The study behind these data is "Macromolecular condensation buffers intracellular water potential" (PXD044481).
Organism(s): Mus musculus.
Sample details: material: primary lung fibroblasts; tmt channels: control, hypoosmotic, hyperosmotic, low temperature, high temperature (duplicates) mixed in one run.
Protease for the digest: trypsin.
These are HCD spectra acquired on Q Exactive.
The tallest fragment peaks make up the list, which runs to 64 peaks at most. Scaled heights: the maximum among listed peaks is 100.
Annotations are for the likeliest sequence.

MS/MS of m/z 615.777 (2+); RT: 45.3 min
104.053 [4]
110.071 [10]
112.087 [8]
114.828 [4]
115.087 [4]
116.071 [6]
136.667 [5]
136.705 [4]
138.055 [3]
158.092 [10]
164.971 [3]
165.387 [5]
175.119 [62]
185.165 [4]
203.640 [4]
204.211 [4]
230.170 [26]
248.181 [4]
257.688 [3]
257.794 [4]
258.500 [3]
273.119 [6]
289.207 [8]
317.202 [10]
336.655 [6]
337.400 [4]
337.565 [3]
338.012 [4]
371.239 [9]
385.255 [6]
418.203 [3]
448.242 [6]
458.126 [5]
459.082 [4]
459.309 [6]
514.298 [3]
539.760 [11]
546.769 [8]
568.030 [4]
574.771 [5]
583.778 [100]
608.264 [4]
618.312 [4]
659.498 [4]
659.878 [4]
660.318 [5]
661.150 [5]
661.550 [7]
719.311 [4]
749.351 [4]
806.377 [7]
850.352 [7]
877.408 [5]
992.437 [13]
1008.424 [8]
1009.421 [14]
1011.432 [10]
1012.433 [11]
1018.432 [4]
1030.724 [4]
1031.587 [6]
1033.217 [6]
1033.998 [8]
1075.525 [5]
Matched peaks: 175.12 -> y1, 418.20 -> y4, 317.20 -> b1, 448.24 -> b2, 158.09 -> y1-NH3, 273.12 -> y2-NH3, 719.31 -> y7-CH4SO, 850.35 -> y8-CH4SO, 618.31 -> b4-CH4SO, 749.35 -> b5-CH4SO, 806.38 -> b6-CH4SO, 877.41 -> b7-CH4SO, 992.44 -> b8-CH4SO, 289.21 -> a1, 583.78 -> p-CH4SO^2, 104.05 -> Imm-M, 112.09 -> Imm-R-NH3, 230.17 -> cleaved tag
Plausible peptides:
1. [TMT6plex]-SMM[Oxidation]SMGADR (prob. 55%)
2. [TMT6plex]-SMMSM[Oxidation]GADR (prob. 40%)
Species: Mus musculus